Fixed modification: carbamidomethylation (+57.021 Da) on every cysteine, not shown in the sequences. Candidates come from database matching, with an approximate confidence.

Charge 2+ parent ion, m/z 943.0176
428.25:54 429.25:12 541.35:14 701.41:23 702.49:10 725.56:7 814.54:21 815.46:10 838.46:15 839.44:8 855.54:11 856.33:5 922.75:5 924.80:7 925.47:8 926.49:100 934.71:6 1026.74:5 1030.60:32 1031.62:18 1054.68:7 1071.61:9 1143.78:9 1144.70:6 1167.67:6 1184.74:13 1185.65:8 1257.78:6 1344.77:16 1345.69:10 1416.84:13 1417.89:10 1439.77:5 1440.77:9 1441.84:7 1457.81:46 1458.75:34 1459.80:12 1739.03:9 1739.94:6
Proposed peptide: AVANLCLLSELCLPLAK
Confidence in the match: high
Molecular formula: C83H145N21O24S2
Precursor mass error: -0.3 ppm
Explained intensity: 92%
Bonds covered: 8 of 16
Protein match: Ribosomal RNA small subunit methyltransferase G (rsmG, A0AAC9QS08)
Position in protein: 148-164
Observed mass: 1884.021 Da
Order not fixed by the main ion series: A1-L5, C6-L7, S9-E10, P14-A16
Peak labels: 428.25 y4 | 541.35 y5 | 701.41 y6 | 814.54 y7 | 1030.60 y9 | 1143.78 y10 | 1416.84 y12 | 855.54 b8 | 1071.61 b10 | 1184.74 b11 | 1344.77 b12 | 1457.81 b13 | 1739.03 b16 | 926.49 y8-NH3 | 725.56 b7-NH3 | 838.46 b8-NH3 | 925.47 b9-NH3 | 1054.68 b10-NH3 | 1167.67 b11-NH3 | 1439.77 b13-H2O | 1440.77 b13-NH3 | 429.25 y4 isotope | 702.49 y6 isotope | 815.46 y7 isotope | 839.44 b8-NH3 isotope | 1031.62 y9 isotope | 1144.70 y10 isotope | 1185.65 b11 isotope | 1345.69 b12 isotope | 1417.89 y12 isotope | 1441.84 b13-NH3 isotope | 1458.75 b13 isotope | 1739.94 b16 isotope

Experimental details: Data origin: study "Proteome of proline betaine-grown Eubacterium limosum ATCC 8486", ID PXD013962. The biological material was derived from Eubacterium limosum. Sample details: strain: ATCC 8486; material: cells; medium: defined medium with 50 mM proline betaine; treatment: growth substrate proline betaine. Peptides were produced with trypsin as the protease. The instrument used was Orbitrap Fusion. MS2 resolution: low (0.5 m/z tolerance).